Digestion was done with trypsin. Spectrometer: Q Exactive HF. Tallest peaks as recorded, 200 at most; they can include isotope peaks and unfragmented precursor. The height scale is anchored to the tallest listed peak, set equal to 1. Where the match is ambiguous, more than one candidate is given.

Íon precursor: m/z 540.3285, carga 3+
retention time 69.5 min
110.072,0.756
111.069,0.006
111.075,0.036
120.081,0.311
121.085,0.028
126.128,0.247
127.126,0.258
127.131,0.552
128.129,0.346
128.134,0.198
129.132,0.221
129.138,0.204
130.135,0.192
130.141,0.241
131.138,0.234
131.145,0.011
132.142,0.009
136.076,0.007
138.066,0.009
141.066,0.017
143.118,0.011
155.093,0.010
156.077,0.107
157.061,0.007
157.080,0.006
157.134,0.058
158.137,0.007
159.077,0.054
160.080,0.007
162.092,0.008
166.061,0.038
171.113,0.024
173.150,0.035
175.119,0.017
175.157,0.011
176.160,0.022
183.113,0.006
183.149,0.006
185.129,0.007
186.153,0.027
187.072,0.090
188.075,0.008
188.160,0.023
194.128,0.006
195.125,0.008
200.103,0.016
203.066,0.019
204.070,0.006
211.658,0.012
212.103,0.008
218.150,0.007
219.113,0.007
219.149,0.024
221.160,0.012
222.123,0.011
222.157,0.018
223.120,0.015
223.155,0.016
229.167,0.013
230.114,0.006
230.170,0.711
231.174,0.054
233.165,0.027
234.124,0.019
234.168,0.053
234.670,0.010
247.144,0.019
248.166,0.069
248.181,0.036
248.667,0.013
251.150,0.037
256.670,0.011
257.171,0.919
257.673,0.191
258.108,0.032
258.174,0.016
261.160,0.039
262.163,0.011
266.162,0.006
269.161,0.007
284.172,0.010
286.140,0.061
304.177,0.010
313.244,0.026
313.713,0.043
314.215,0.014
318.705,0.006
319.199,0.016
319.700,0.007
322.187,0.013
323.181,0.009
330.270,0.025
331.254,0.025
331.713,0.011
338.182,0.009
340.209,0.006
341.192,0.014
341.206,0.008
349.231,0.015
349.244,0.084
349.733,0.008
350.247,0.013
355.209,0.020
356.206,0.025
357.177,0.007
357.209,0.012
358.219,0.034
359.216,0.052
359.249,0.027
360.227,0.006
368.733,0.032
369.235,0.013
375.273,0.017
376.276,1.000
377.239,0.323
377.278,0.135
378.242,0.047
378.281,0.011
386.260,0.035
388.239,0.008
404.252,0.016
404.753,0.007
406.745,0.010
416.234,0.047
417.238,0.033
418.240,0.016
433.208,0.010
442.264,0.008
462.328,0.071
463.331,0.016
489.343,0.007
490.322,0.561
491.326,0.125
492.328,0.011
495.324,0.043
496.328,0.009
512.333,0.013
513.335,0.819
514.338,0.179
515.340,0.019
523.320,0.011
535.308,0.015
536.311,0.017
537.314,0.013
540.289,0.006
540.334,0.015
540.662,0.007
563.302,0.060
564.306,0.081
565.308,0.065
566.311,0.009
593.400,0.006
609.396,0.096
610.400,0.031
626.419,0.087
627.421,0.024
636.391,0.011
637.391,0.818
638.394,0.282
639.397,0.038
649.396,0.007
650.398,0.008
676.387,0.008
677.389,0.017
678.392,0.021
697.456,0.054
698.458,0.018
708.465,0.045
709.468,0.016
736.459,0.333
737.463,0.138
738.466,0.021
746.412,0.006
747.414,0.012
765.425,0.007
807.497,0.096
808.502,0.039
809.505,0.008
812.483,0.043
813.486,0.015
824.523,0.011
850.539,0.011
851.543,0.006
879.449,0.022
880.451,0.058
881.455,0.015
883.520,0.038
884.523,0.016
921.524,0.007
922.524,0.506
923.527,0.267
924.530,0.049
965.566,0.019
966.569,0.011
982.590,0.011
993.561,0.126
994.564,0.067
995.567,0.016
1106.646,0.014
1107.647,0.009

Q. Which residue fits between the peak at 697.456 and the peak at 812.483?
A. Gap: 115.027 | Match: aspartate (D) | Residue mass: 115.027

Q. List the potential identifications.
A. [TMT6plex]-FLFVADAIHK[TMT6plex]
How sure: almost certain

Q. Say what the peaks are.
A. 110.07 imm. H, 111.08 imm. H 13C, 120.08 imm. F, 121.09 imm. F 13C, 126.13 reporter, 127.13 reporter, 127.13 reporter, 128.13 reporter, 128.13 reporter, 129.13 reporter, 129.14 reporter, 130.14 reporter, 130.14 reporter, 131.14 reporter, 131.15 reporter, 132.14 reporter 13C, 143.12 internal VA-CO, 157.13 internal AI-CO, 158.14 internal AI-CO 13C, 159.08 internal AD-CO, 160.08 internal AD-CO 13C, 171.11 internal VA, 185.13 internal AI, 187.07 internal AD, 188.08 internal AD 13C, 219.15 internal FV-CO, 223.16 internal IH-CO, 230.17 tag ion, 231.17 tag ion 13C, 233.17 internal LF-CO, 247.14 internal FV, 251.15 internal IH, 257.17 y2++, 257.67 y2++ 13C, 258.11 internal ADA, 258.17 y2++ 13C2, 261.16 internal LF, 262.16 internal LF 13C, 286.14 internal VAD, 313.71 y3++, 314.22 y3++ 13C, 322.19 internal AIH, 349.23 y4++, 349.24 a1, 349.73 y4++ 13C, 350.25 a1 13C, 357.18 internal VADA, 359.25 y1-NH3, 360.23 internal LFV, 376.28 y1, 377.24 b1, 377.28 y1 13C, 378.24 b1 13C, 378.28 y1 13C2, 406.75 y5++, 433.21 internal FVAD, 442.26 y6++, 462.33 a2, 463.33 a2 13C, 490.32 b2, 491.33 b2 13C, 492.33 b2 13C2, 495.32 y2-H2O, 496.33 y2-H2O 13C, 513.34 y2, 514.34 y2 13C, 515.34 y2 13C2, 609.40 a3, 610.40 a3 13C, 626.42 y3, 627.42 y3 13C, 637.39 b3, 638.39 b3 13C, 639.40 b3 13C2, 697.46 y4, 698.46 y4 13C, 708.47 a4, 709.47 a4 13C, 736.46 b4, 737.46 b4 13C, 738.47 b4 13C2, 807.50 b5, 808.50 b5 13C, 809.51 b5 13C2, 812.48 y5, 813.49 y5 13C, 883.52 y6, 884.52 y6 13C, 922.52 b6, 923.53 b6 13C, 924.53 b6 13C2, 965.57 y7-NH3, 966.57 y7-NH3 13C, 982.59 y7, 993.56 b7, 994.56 b7 13C, 995.57 b7 13C2, 1106.65 b8, 1107.65 b8 13C

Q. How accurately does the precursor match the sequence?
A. From the calculated m/z, 540.3289, an error of -0.7 ppm follows.

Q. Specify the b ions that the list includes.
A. b1, b2, b3, b4, b5, b6, b7 and b8.

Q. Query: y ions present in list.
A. y1, y2, y3, y4, y5, y6 and y7.